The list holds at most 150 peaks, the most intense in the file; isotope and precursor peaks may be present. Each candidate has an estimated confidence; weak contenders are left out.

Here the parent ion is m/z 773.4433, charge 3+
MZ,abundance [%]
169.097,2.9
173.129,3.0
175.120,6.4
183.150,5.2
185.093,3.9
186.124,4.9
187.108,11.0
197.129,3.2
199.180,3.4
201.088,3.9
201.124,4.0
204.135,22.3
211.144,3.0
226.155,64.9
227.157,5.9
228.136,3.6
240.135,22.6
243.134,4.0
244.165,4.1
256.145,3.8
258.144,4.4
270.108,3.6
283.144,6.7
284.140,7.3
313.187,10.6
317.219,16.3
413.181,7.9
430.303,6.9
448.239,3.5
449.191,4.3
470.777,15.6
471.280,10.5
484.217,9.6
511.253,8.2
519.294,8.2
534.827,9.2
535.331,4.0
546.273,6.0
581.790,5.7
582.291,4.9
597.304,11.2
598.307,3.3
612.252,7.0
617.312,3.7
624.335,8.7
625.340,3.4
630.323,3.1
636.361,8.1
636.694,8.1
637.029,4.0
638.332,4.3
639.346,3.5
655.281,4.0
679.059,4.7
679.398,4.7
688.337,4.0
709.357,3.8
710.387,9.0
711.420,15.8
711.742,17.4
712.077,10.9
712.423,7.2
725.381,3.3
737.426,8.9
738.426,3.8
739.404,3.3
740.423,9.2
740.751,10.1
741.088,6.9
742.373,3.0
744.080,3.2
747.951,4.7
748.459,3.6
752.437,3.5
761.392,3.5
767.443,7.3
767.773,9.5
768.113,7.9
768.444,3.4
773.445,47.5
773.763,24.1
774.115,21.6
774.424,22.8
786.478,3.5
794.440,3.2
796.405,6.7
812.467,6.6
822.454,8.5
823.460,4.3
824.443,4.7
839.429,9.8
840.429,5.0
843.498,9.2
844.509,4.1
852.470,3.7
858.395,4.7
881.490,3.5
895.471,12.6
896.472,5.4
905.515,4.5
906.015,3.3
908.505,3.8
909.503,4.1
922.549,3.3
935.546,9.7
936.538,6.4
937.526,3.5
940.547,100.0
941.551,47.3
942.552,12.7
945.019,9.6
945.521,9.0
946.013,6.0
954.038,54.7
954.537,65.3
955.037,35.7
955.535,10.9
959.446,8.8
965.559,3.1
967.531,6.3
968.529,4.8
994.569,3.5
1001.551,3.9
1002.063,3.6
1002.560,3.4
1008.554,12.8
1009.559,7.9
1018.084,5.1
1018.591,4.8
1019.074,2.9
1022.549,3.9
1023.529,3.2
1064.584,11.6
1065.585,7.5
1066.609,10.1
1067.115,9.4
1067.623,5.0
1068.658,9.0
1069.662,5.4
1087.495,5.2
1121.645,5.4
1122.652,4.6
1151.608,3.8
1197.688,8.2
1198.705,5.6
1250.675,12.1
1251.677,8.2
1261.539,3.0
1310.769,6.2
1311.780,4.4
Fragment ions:
204.135  y2 +GK
317.219  y3 +L
430.303  y4 +I
786.478  y8
843.498  y9 +G
940.547  y10 +P
470.777  y10^2
1068.658  y11 +K
534.827  y11^2
1197.688  y12 +E
1310.769  y13 +L
747.951  y15^2 +AL
812.467  y16^2 +E
905.515  y17^2 +W
954.038  y18^2 +P
1018.084  y19^2 +K
679.059  y19^3
1066.609  y20^2 +P
740.423  y21^3 +S
187.108  b2 +VS
824.443  b7
895.471  b8 +A
448.239  b8^2
1008.554  b9 +L
1121.645  b10 +L
1250.675  b11 +E
945.019  b18^2
1001.551  b19^2 +I
186.124  y2-18
922.549  y10-18
169.097  b2-18
767.443  p-18^3
773.445  p^3
185.093  internal SP
201.088  internal EA
226.155  internal PK
228.136  internal GGL
240.135  internal EK-18
243.134  internal LE
256.145  internal PW-28
258.144  internal EK
284.140  internal PW
313.187  internal SPK
413.181  internal PWE
484.217  internal PWEA
511.253  internal PGGGLE
597.304  internal PWEAL
638.332  internal PKPWE
710.387  internal PWEALL
227.157  internal PK M+1
471.280  y10^2 M+1
535.331  y11^2 M+1
598.307  internal PWEAL M+1
679.398  y19^3 M+1
740.751  y21^3 M+1
741.088  y21^3 M+2
748.459  y15^2 M+1
767.773  p-18^3 M+1
768.113  p-18^3 M+2
768.444  p-18^3 M+3
844.509  y9 M+1
896.472  b8 M+1
906.015  y17^2 M+1
941.551  y10 M+1
942.552  y10 M+2
945.521  b18^2 M+1
954.537  y18^2 M+1
955.037  y18^2 M+2
955.535  y18^2 M+3
1009.559  b9 M+1
1018.591  y19^2 M+1
1067.115  y20^2 M+1
1067.623  y20^2 M+2
1069.662  y11 M+1
1122.652  b10 M+1
1251.677  b11 M+1
1311.780  y13 M+1
Suggested sequence: VSPKPWEALLEKPGGGLEILGK
Certainty: almost certain
Modifications: none
Share of listed intensity explained: 68%
Taxon: Ectocarpus siliculosus
Observed mass: 2317.308 Da

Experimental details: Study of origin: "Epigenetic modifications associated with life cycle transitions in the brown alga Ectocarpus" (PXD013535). Organism(s): Ectocarpus siliculosus. Digestion enzyme: trypsin. Instrument: Q Exactive HF-X (fragmentation by HCD).